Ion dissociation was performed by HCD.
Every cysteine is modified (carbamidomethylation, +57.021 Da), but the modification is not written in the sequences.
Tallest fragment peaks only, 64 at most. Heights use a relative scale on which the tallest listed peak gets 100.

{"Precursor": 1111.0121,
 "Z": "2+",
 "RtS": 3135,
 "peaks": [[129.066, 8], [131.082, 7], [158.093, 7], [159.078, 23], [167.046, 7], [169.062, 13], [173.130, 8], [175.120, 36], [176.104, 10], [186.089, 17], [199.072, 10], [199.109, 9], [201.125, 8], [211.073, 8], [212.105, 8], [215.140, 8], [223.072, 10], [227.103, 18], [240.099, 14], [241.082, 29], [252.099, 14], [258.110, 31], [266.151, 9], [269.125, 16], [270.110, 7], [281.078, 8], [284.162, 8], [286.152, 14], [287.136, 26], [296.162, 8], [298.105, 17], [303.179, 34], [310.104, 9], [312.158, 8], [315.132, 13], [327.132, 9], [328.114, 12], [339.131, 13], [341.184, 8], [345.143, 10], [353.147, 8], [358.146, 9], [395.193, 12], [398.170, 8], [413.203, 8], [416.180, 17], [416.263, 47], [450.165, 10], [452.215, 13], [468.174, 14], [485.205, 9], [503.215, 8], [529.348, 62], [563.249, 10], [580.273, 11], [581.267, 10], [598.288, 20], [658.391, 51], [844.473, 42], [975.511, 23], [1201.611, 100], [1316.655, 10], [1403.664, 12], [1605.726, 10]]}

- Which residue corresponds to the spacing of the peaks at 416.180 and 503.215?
  It works out to 87.035, which fits serine (S) (residue mass 87.032).

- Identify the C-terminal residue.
  Arginine (R).

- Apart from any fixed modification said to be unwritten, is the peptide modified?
  Nope.

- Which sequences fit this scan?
  TGQESLSDSDPEMWELLQR (0.99)

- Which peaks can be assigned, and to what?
    1201.611 y9
  529.348 y4
  658.391 y5
  416.263 y3
  844.473 y6
  175.120 y1
  303.179 y2
  258.110 QE internal
  287.136 b3
  975.511 y7
  159.078 b2
  598.288 b6-H2O
  227.103 PE internal
  186.089 GQ internal
  416.180 b4
  269.125 b3-H2O
  240.099 QE-H2O internal
  286.152 y2-NH3
  315.132 GQE internal
  1403.664 y11
  1605.726 y13
  345.143 QES internal
  485.205 b5-H2O
  199.109 PE-CO internal
  358.146 PEM internal
  327.132 QES-H2O internal
  503.215 b5
  173.130 SL-CO internal
  201.125 SL internal
  398.170 b4-H2O
  158.093 y1-NH3
  270.110 b3-NH3
  131.082 a2

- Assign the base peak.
  m/z 1201.611 is labelled y9, which refers to the last 9 residues (PEMWELLQR), charge 1+.

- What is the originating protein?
  Serine hydroxymethyltransferase, mitochondrial (SHMT2, P34897), residues 44 to 62.